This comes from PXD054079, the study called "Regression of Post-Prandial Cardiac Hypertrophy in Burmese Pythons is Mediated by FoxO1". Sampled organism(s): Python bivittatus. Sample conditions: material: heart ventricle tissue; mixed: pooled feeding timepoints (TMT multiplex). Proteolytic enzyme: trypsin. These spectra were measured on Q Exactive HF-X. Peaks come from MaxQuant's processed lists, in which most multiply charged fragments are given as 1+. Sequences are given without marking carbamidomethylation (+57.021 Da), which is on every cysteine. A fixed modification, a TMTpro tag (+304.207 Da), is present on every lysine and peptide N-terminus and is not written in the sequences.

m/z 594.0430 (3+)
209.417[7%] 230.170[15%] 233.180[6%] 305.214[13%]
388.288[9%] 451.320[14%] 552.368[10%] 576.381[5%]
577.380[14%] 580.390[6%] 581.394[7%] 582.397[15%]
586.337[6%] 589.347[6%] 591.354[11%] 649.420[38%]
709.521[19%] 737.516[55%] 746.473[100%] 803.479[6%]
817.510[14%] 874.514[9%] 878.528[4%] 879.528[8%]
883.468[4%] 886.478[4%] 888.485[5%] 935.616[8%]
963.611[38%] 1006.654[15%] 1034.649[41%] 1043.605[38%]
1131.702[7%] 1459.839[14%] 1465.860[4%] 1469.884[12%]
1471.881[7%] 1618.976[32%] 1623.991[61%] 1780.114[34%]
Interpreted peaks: 451.320 is y1, 552.368 is y2, 649.420 is y3, 746.473 is y4, 817.510 is y5, 1043.605 is y7, 737.516 is b1, 963.611 is b3, 1034.649 is b4, 1131.702 is b5, 709.521 is a1, 935.616 is a3, 1006.654 is a4, 1780.114 is p, 305.214 is whole tag
Matches:
- KPEAPPTK | 0.99
Mods: only the fixed ones
Molecular formula: C63[13C]21H141N13[15N]6O21
Protein's organism: Python bivittatus
Neutral mass: 1779.107 Da
Order taken from the database: P2-E3